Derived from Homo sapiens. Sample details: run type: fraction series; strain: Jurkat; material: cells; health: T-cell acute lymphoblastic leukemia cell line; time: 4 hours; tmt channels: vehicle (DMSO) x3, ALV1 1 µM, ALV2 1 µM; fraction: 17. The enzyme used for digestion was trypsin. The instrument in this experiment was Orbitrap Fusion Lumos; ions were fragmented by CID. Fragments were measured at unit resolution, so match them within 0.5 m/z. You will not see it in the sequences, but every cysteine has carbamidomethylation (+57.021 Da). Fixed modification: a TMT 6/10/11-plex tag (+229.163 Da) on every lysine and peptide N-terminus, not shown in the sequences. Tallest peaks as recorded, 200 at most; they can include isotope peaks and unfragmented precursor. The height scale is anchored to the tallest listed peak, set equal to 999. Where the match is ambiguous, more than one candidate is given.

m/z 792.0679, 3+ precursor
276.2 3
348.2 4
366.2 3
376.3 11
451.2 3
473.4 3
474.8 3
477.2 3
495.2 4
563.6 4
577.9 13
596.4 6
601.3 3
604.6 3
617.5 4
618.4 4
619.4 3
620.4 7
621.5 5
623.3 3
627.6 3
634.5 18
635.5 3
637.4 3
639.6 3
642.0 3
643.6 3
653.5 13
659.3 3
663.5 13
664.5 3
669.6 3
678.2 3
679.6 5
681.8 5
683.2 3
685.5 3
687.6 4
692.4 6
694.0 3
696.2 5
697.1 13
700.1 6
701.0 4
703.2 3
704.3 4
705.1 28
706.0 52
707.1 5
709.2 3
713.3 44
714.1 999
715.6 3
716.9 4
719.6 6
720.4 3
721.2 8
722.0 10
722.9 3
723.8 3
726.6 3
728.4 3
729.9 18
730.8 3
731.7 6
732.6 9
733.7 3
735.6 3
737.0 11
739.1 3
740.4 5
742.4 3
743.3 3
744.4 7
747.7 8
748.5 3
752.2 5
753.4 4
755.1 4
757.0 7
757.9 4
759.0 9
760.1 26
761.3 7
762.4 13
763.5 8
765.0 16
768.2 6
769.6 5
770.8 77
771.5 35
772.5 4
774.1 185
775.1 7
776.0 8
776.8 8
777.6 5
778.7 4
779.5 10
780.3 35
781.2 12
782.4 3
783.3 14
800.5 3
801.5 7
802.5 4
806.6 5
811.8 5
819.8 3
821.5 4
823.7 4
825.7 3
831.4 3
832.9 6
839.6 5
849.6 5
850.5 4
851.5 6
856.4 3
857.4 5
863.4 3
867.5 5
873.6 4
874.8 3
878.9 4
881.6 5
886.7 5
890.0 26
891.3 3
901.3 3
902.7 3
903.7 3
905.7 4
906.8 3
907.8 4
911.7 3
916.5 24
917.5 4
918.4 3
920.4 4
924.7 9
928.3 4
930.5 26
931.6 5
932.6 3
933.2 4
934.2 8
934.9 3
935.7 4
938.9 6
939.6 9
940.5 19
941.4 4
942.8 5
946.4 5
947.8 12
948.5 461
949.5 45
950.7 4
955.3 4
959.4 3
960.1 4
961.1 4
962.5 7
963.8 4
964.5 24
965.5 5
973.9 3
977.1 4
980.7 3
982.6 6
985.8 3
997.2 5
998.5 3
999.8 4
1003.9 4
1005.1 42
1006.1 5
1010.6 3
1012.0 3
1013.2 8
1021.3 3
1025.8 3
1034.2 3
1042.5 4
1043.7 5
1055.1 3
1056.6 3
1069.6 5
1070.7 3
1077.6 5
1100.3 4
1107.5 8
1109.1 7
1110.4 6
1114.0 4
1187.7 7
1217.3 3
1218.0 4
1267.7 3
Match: IM[Oxidation]YDLTSKPPGTTEW[Dioxidation]E (confidence 0.40)
Precursor neutral mass: 2373.182 Da
Fragment matches: {"705.1": "b8-H2O(2+)", "714.1": "b8(2+)", "890.0": "b12(2+)", "930.5": "y8-H2O", "931.6": "y8-H2O iso1", "948.5": "y8", "949.5": "y8 iso1", "964.5": "b6-H2O", "965.5": "b6-H2O iso1", "1005.1": "b14(2+)"}